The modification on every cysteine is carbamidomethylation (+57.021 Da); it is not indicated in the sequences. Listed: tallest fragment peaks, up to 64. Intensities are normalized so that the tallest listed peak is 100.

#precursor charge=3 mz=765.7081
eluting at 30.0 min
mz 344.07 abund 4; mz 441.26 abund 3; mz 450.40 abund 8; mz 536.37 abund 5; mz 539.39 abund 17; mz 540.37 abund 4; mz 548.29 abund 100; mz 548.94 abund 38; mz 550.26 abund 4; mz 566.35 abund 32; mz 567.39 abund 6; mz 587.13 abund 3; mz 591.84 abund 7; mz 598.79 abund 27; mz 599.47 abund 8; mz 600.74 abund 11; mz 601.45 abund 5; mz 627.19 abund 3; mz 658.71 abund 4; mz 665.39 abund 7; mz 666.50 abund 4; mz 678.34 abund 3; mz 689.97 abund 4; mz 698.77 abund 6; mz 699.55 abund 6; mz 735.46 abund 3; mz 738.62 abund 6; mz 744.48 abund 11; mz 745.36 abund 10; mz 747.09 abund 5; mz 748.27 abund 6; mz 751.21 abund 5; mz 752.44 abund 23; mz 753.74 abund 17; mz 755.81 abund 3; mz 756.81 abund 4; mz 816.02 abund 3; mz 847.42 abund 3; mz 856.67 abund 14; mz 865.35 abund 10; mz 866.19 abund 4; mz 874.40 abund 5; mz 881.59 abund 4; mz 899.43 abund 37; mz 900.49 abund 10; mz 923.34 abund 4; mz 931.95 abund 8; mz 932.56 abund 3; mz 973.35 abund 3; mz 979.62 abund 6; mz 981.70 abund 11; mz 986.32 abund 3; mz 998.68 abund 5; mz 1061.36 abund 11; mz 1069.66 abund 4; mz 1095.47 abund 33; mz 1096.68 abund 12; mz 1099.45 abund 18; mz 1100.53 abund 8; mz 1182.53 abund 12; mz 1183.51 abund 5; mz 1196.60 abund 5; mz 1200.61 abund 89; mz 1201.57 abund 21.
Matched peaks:
* 566.35 = y4
* 665.39 = y5
* 752.44 = y6
* 899.43 = y7
* 998.68 = y8
* 1095.47 = y9
* 1196.60 = y10
* 598.79 = y10^2+
* 874.40 = y15^2+
* 931.95 = y16^2+
* 981.70 = y17^2+
* 1099.45 = b10
* 1200.61 = b11
* 600.74 = b11^2+
* 979.62 = b18^2+
* 1061.36 = b19^2+
* 1182.53 = b11-18
* 856.67 = b16-18^2+
* 548.29 = b5 or y4-18
* 865.35 = b16^2+ or y15-18^2+
* 567.39 = y4 iso1
* 666.50 = y5 iso1
* 900.49 = y7 iso1
* 1100.53 = b10 iso1
* 1183.51 = b11-18 iso1
* 1201.57 = b11 iso1
Proposed peptide: IGYVDVSHDITPVM[Oxidation]SVNNYR - 0.99
Modified residues: oxidation on M14
Monoisotopic mass: 2294.1001 Da
Mass error: +1.0 ppm
Explained intensity: 68%
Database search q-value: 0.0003
Precursor neutral mass: 2294.102 Da
Order not shown by the fragments: I1-Y3, V6-I10

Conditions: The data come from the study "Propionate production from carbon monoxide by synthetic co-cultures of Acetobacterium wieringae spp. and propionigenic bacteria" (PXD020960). Species in the dataset: Acetobacterium wieringae and Anaerotignum neopropionicum DSM 3847. Sample details: strain: Acetobacterium wieringae strain JM + Anaerotignum neopropionicum DSM 3847; material: cell pellet; treatment: carbon monoxide with 20 mM acetate; medium: basal medium with 1 mM formate, 0.1 g/L yeast extract, 20 mM acetate, CO/N2/CO2 (50:30:20) headspace; time: day 4; extract: SDS lysate, in-gel trypsin digest; fraction: gel slice 1. For digestion, trypsin was used. Data were collected with CID fragmentation on LTQ Orbitrap. The fragment scans are low resolution (about ±0.5 m/z).